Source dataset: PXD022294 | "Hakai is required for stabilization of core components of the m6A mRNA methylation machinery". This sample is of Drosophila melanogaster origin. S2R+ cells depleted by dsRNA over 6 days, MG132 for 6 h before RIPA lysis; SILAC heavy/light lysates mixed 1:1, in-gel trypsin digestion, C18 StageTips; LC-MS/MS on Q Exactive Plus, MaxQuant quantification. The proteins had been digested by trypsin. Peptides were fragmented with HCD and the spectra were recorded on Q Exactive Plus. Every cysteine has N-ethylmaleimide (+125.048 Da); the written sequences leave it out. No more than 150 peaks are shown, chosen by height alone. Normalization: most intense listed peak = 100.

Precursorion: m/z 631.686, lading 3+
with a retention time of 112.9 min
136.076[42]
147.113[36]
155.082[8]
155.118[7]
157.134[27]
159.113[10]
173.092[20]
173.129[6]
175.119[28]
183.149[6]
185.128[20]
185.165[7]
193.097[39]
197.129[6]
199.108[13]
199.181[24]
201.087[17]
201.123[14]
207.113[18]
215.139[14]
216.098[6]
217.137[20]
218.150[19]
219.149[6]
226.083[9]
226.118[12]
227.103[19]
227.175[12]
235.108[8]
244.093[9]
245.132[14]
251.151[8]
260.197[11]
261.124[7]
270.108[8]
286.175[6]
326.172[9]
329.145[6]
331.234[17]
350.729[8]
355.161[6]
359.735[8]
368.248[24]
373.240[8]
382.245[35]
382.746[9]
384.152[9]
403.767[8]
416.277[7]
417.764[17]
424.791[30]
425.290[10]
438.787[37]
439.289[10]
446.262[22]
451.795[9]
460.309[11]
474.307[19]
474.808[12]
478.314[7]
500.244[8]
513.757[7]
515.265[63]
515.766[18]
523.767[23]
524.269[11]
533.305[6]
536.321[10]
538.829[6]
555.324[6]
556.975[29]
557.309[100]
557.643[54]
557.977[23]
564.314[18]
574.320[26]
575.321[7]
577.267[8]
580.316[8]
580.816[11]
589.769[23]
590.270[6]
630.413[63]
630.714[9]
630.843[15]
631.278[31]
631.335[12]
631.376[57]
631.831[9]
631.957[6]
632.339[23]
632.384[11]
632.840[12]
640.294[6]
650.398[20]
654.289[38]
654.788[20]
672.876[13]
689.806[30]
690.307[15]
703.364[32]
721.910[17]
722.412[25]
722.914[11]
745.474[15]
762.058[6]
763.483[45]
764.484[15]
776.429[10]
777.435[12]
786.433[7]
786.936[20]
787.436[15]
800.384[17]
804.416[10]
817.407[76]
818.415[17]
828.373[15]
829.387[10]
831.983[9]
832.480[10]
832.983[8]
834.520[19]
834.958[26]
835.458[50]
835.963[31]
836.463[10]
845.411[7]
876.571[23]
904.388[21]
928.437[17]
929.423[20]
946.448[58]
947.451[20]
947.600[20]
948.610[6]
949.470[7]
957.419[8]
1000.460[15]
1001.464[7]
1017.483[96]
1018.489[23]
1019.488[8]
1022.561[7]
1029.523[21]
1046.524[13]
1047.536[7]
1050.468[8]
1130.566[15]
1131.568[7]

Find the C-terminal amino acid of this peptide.
That is lysine (K).

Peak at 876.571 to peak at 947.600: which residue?
It works out to 71.029, which fits alanine (A) (residue mass 71.037).

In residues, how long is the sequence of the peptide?
Residue count: 17.

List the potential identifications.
{"VKHLTALLAENEQDLAK": 0.99}

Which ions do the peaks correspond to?
  147.113 y1
  218.150 y2
  331.234 y3
  446.262 y4
  574.320 y5
  703.364 y6
  817.407 y7
  946.448 y8
  1017.483 y9
  1130.566 y10
  478.314 b4
  650.398 b6
  763.483 b7
  382.245 b7^2
  876.571 b8
  438.787 b8^2
  947.600 b9
  474.307 b9^2
  538.829 b10^2
  201.123 y2-NH3
  800.384 y7-NH3
  928.437 y8-H2O
  929.423 y8-NH3
  1000.460 y9-NH3
  500.244 y9-H2O^2
  745.474 b7-H2O
  373.240 b7-H2O^2
  286.175 internal LTA
  382.746 b7^2 13C
  439.289 b8^2 13C
  474.808 b9^2 13C
  575.321 y5 13C
  764.484 b7 13C
  818.415 y7 13C
  947.451 y8 13C
  948.610 b9 13C
  1001.464 y9-NH3 13C
  1018.489 y9 13C
  1019.488 y9 13C2
  1131.568 y10 13C

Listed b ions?
b4, b6, b7, b8, b9 and b10.

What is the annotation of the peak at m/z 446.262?
The annotation at m/z 446.262 is y4, which stands for the last 4 residues (DLAK), charge 1+.

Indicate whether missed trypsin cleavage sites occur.
The count is 1, after K2.